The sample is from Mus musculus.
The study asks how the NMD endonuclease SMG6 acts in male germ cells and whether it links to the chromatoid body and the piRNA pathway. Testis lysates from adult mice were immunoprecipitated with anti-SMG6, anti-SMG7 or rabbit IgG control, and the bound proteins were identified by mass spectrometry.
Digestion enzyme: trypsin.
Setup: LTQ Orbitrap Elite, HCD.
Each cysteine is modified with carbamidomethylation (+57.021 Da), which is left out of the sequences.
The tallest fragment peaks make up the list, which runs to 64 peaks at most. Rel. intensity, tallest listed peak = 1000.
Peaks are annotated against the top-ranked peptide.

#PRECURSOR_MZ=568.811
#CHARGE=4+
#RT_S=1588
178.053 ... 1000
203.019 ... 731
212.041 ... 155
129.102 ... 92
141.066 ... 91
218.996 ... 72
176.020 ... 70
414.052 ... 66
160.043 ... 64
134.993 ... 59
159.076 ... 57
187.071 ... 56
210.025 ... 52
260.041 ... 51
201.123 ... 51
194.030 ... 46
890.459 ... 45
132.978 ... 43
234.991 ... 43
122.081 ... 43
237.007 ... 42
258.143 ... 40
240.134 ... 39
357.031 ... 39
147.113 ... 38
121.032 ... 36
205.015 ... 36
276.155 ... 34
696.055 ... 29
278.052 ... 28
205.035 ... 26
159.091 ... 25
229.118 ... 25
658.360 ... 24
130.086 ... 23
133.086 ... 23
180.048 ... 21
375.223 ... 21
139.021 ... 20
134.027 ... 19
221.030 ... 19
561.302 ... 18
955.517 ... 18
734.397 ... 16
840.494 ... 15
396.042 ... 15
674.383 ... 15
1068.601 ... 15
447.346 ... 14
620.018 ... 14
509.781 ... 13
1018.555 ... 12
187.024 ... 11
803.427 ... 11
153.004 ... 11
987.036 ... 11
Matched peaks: y1 147.113, y2 276.155, y3 375.223, y4 561.302, y5 674.383, y6 803.427, y7 890.459, y8 1018.555, y8^2 509.781, y15^3 620.018, y16^2 987.036, y16^3 658.360, y17^3 696.055, y18^3 734.397, b2 187.071, y1-H2O 129.102, y1-NH3 130.086, y2-H2O 258.143, a2 159.076, W immonium 159.091
Peptide: ADLDQLRLTVEKSELWVEK (strong)
Chemical formula: C101H166N26O33; Theoretical neutral mass: 2271.2111 Da; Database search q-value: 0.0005; Organism: Mus musculus; Observed mass: 2271.215 Da; Residues the ladder does not order: Q5-E11